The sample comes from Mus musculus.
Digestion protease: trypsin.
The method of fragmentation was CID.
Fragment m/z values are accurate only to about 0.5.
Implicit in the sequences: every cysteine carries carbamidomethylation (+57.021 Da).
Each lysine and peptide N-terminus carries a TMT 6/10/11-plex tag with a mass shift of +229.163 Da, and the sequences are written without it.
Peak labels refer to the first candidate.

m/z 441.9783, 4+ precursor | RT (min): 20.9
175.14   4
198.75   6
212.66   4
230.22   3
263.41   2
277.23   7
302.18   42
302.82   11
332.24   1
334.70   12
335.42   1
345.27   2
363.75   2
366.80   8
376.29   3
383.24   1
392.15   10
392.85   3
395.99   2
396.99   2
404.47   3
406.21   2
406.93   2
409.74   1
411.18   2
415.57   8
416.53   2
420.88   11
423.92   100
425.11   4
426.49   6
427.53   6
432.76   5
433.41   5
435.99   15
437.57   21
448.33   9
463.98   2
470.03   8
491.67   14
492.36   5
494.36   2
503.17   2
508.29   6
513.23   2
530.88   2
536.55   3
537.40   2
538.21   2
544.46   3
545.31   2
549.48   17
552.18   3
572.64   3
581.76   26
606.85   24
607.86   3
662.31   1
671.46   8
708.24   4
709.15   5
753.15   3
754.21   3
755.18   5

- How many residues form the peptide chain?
  Residue count: 11.

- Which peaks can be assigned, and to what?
  - 302.18: y3^2+
- 334.70: b4^2+
- 366.80: y7^3+ or y4^2+
- 376.29: y1
- 392.15: b5^2+
- 423.92: b2
- 425.11: b2 M+1
- 435.99: b6^2+
- 437.57: parent-18^4+
- 448.33: y5^2+
- 491.67: y6^2+
- 549.48: y7^2+
- 581.76: b8^2+
- 606.85: y8^2+
- 671.46: y9^2+

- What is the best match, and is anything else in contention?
  GHEDDSYEARK - very strong

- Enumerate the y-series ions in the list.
  y1, y3, y5, y6, y7, y8 and y9.

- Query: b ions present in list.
  b2, b4, b5, b6 and b8.

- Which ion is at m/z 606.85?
  The ion observed at m/z 606.85 is y8^2+. It represents the last 8 residues (DDSYEARK), charge 2+.

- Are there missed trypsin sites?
  The chain stayed uncut after R10, which makes 1.